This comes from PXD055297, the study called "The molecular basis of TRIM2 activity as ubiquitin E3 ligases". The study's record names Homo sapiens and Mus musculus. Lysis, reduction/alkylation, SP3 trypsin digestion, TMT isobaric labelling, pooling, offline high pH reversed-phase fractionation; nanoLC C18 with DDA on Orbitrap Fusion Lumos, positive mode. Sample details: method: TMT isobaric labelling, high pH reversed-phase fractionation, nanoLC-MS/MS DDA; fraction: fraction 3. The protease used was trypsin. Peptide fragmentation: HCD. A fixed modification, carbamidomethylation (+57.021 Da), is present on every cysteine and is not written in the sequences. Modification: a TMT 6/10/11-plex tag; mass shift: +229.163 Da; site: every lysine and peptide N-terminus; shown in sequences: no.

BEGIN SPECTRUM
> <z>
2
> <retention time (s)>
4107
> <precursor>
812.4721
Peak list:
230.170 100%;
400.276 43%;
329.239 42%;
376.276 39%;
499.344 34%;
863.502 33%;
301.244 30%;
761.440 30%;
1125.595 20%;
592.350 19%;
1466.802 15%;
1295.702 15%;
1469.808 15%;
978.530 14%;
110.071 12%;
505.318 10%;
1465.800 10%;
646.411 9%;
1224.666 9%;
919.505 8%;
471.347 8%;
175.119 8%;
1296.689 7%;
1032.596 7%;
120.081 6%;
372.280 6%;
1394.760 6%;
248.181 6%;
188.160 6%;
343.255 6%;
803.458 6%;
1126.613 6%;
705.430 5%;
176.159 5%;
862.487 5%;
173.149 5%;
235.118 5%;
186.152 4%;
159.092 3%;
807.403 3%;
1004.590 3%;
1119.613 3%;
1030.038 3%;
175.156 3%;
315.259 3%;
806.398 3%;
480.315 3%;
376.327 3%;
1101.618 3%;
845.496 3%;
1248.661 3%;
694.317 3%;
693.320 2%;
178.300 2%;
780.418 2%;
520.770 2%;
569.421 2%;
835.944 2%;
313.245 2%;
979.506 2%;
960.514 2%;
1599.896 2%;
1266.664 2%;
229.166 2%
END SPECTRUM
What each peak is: 120.081 [Imm-F]; 230.170 [cleaved tag]; 301.244 [a1]; 329.239 [b1]; 372.280 [a2]; 376.276 [y1]; 400.276 [b2]; 471.347 [a3]; 499.344 [b3]; 505.318 [y2]; 592.350 [y3]; 646.411 [b4]; 705.430 [y4]; 761.440 [b5]; 803.458 [prec-18(2+)]; 845.496 [y6-18]; 862.487 [b6]; 863.502 [y6]; 919.505 [b7]; 960.514 [y7-18]; 978.530 [y7]; 1032.596 [b8]; 1101.618 [b9-18]; 1125.595 [y8]; 1224.666 [y9]; 1248.661 [b10]; 1295.702 [y10]
Top hit: VAVFDTGLSEK
Probability correct: 99%
Alternative assignments: none found
PTMs: only the fixed ones; Elemental formula: C68[13C]8H124N14[15N]2O22; Intensity explained: 75%; Cleavages seen: 10 of 10